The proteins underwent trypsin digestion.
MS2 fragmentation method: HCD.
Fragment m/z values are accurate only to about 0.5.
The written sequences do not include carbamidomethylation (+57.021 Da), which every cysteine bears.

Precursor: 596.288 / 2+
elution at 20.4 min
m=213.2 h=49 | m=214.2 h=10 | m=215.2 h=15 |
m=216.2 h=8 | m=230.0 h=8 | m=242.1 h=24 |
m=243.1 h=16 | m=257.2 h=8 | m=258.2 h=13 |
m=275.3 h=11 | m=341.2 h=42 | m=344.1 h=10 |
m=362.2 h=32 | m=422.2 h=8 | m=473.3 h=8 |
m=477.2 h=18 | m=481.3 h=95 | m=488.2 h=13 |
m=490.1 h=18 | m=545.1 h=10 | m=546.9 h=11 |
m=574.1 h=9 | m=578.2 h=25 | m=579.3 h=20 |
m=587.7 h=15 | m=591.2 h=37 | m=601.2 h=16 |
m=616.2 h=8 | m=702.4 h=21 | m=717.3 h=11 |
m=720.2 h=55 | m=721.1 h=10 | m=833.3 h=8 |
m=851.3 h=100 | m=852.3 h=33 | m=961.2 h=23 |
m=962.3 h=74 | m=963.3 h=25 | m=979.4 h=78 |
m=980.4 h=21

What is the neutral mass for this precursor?
That works out to 1190.561 Da: (m/z − 1.00728) × 2.

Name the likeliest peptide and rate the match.
VIQMENDSQK, probability 0.99

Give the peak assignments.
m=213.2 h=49 b2 | m=214.2 h=10 unassigned | m=215.2 h=15 unassigned |
m=216.2 h=8 unassigned | m=230.0 h=8 unassigned | m=242.1 h=24 unassigned |
m=243.1 h=16 unassigned | m=257.2 h=8 y2-H2O | m=258.2 h=13 y2-NH3 |
m=275.3 h=11 y2 | m=341.2 h=42 b3 | m=344.1 h=10 y3-H2O |
m=362.2 h=32 y3 | m=422.2 h=8 unassigned | m=473.3 h=8 unassigned |
m=477.2 h=18 y4 | m=481.3 h=95 y8-H2O²⁺ | m=488.2 h=13 unassigned |
m=490.1 h=18 y8²⁺ | m=545.1 h=10 unassigned | m=546.9 h=11 y9²⁺ |
m=574.1 h=9 y5-NH3 | m=578.2 h=25 unassigned | m=579.3 h=20 unassigned |
m=587.7 h=15 unassigned | m=591.2 h=37 y5 | m=601.2 h=16 b5 |
m=616.2 h=8 unassigned | m=702.4 h=21 unassigned | m=717.3 h=11 unassigned |
m=720.2 h=55 y6 | m=721.1 h=10 y6 13C | m=833.3 h=8 y7-H2O |
m=851.3 h=100 y7 | m=852.3 h=33 y7 13C | m=961.2 h=23 unassigned |
m=962.3 h=74 unassigned | m=963.3 h=25 unassigned | m=979.4 h=78 y8 |
m=980.4 h=21 y8 13C